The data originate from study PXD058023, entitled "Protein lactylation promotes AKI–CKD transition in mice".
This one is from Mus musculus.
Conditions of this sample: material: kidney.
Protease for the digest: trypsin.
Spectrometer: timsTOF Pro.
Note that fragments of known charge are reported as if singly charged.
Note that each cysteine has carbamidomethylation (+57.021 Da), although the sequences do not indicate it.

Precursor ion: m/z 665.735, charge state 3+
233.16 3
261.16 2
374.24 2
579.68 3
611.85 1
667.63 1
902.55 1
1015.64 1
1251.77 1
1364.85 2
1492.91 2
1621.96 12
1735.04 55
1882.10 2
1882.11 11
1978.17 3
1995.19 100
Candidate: LFLEQIHVLEK(+86.04)SLVLK (85%); else anything else (15%)
Monoisotopic mass: 1994.1816 Da
Intensity explained: 95%
Backbone bonds with an ion: 9 of 15
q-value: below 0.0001
Precursor neutral mass: 1994.183 Da
Order taken from the database: H7-V8, K11-K16
Fragment matches: a2 at 233.16, b2 at 261.16, b3 at 374.24, b10 2+ at 611.85, y7 at 902.55, y8 at 1015.64, y10 at 1251.77, y11 at 1364.85, y12 at 1492.91, y13 at 1621.96, y14 at 1735.04, y15 at 1882.11, prec at 1995.19